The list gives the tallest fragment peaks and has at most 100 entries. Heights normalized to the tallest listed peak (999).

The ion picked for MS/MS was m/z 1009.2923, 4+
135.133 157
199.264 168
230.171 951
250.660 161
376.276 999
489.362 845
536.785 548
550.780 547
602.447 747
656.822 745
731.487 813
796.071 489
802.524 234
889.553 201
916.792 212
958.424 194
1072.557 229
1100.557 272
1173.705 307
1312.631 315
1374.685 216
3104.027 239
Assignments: y1+ +K[+229.1629] = 376.28 | y2+ +L = 489.36 | y3+ +L = 602.45 | y4+ +E = 731.49 | y5+ +A = 802.52 | y6+ +S = 889.55 | y9+ +GLN = 1173.71 | b7+ = 1100.56 | b7++ = 550.78 | b9+ +PD = 1312.63 | b9++ = 656.82 | b20++ = 1374.69 | b20+++ = 916.79 | a7+ = 1072.56 | tag ion = 230.17
Peptide candidates:
- [+229.1629]-QREEQAEPDGTEEADK[+229.1629]ISYLLGLNSAELLK[+229.1629]	90%
Modifications: a TMT 6/10/11-plex tag on the N-terminus, a TMT 6/10/11-plex tag on K16 and a TMT 6/10/11-plex tag on K30 | Calculated monoisotopic mass: 4033.1464 Da | Precursor mass error: -1.6 ppm | Backbone bonds with an ion: 10 of 29 | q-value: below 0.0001 | Taxon: Danio rerio | Observed mass: 4033.140 Da

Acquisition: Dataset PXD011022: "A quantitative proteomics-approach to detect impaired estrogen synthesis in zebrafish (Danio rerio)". Sample source (organism): Danio rerio. Sample conditions: material: testis; time: 21 days exposure. Protein cleavage by trypsin. Source instrument: Q Exactive.